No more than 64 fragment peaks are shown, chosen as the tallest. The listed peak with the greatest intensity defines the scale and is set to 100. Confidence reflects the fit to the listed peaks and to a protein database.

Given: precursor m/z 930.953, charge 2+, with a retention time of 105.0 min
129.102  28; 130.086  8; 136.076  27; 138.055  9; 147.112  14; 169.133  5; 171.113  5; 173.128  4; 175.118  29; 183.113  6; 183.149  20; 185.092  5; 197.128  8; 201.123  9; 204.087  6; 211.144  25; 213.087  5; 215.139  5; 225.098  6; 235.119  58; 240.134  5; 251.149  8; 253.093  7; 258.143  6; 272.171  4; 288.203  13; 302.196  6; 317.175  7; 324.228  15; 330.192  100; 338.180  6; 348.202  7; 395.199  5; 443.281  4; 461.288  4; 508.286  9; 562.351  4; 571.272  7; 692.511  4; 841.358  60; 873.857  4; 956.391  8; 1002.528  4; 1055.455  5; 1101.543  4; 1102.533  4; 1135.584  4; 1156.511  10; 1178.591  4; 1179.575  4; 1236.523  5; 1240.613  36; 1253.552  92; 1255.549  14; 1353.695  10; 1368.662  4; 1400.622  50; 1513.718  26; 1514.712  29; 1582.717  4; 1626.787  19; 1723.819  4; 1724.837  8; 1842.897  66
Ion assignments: y1 +R at 175.118 | y7 at 841.358 | y8 +D at 956.391 | y9 +V at 1055.455 | y10 +T at 1156.511 | y11 +P at 1253.552 | y12 +F at 1400.622 | y13 +L at 1513.718 | y14 +L at 1626.787 | y15 +P at 1723.819 | b2 +HP at 235.119 | b3 +L at 348.202 | b4 +L at 461.288 | y11-NH3 at 1236.523 | b3-H2O at 330.192 | b4-H2O at 443.281 | b9-H2O at 1002.528 | int(TV-CO) at 173.128 | int(TV-H2O) at 183.113 | int(PL-CO) at 183.149 | int(TV) at 201.123 | int(PL) at 211.144 | int(PLL) at 324.228 | int(PTVDAS) at 571.272 | immonium Y at 136.076 | y13 isotope at 1514.712 | y15 isotope at 1724.837
First choice: HPLLFPTVDASYC(+57.02)ANR
Certainty: confident, 99%
Modifications: carbamidomethylation on C13
Chemical formula: C83H125N23O24S
Theoretical neutral mass: 1859.8989 Da
Share of listed intensity explained: 65%
Bonds covered: 10 of 15
From protein: Short-chain dehydrogenase/reductase 3 (A0A3Q0KBA7)
Protein's organism: Schistosoma mansoni
Measured neutral mass: 1859.891 Da
Stretches of unproven order: A10-N15

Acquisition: Organism(s): Schistosoma mansoni. Sample conditions: material: male head; time: adult, 45 days after mouse infection; sex: male. Peptides were produced with trypsin as the protease.